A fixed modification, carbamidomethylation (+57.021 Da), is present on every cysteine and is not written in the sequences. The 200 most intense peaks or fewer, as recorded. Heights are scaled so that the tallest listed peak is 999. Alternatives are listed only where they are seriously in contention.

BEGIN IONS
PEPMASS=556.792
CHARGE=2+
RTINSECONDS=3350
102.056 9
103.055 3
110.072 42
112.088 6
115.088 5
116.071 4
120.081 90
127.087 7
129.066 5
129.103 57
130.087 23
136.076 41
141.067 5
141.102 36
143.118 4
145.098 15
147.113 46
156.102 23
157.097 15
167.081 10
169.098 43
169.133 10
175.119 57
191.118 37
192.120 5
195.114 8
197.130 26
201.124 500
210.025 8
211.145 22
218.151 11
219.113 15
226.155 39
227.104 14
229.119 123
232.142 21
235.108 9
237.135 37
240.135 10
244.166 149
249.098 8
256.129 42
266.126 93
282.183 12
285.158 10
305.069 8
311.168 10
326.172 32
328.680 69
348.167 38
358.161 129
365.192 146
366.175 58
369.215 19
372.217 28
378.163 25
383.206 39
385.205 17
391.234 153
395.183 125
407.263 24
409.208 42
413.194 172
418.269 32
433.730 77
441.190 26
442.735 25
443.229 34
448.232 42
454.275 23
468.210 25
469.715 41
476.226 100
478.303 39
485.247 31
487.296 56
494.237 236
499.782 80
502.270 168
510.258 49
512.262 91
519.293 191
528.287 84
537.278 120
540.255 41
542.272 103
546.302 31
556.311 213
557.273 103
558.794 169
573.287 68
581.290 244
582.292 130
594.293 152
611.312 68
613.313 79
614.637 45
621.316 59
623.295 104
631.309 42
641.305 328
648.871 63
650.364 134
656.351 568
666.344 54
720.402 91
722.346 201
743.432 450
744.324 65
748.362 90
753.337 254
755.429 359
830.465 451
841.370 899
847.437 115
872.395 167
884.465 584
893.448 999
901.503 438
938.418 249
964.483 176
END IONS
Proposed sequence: DIEVHQFPK (99%)
Modified residues: none; Formula: C51H77N13O15; Monoisotopic mass: 1111.5662 Da; Observed mass: 1111.569 Da; Order not shown by the fragments: D1-I2
Peaks accounted for: 147.113 y1, 244.166 y2, 391.234 y3, 519.293 y4, 656.351 y5, 328.680 y5++, 755.429 y6, 884.465 y7, 442.735 y7++, 229.119 b2, 358.161 b3, 594.293 b5, 722.346 b6, 129.103 y1-H2O, 130.087 y1-NH3, 226.155 y2-H2O, 502.270 y4-NH3, 433.730 y7-H2O++, 201.124 a2, 348.167 EVH-H2O internal, 365.192 VHQ internal, 366.175 EVH internal, 413.194 HQF internal, 494.237 EVHQ internal, 512.262 VHQF internal, 102.056 immonium E, 110.072 immonium H, 120.081 immonium F

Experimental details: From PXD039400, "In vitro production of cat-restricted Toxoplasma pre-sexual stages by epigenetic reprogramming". Organisms in this study: Homo sapiens and Toxoplasma gondii RH. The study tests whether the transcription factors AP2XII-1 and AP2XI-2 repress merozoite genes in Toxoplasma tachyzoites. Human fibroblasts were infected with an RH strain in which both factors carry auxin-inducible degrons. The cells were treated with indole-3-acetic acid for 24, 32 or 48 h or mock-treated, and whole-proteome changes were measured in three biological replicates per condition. Digestion was done with trypsin. Note that the instrument was Q Exactive HF.